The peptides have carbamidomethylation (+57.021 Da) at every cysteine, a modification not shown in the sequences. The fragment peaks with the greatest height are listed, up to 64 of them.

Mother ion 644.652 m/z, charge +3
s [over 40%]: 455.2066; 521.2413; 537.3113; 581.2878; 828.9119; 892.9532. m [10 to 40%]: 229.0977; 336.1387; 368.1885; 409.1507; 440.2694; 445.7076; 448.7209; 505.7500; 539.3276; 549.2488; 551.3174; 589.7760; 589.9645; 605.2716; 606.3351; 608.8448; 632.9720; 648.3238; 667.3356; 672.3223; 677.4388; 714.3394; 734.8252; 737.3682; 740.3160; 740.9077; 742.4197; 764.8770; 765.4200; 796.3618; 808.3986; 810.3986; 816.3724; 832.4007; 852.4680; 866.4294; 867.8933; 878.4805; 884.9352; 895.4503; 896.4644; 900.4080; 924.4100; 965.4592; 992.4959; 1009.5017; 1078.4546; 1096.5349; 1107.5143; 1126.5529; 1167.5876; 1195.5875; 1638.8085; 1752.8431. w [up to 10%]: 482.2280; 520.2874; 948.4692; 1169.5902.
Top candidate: FQQQLEQLSAMGFLNR plus a sodium ion in place of a proton (+21.982 Da), site not determined
Probability correct: 90%
Protein's organism: Mus musculus
Fragment ions:
828.9119: y14++
892.9532: y15++
606.3351: y5
1638.8085: y14-H2O
764.8770: y13++
895.4503: y8
924.4100: b7
1195.5875: b10
336.1387: int(MGF)
808.3986: y7
1107.5143: b9-NH3
737.3682: y6
796.3618: b6

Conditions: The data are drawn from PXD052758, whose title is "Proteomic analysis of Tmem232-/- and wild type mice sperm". Origin (species): Mus musculus. Sample details: material: sperm from caudal epididymis; time: 8 weeks old; multiplexed genotypes: Tmem232 knockout and wild type. The proteins underwent trypsin digestion. Acquisition instrument: timsTOF Pro. Where isotope peaks gave a fragment's charge, it was converted to its singly charged m/z.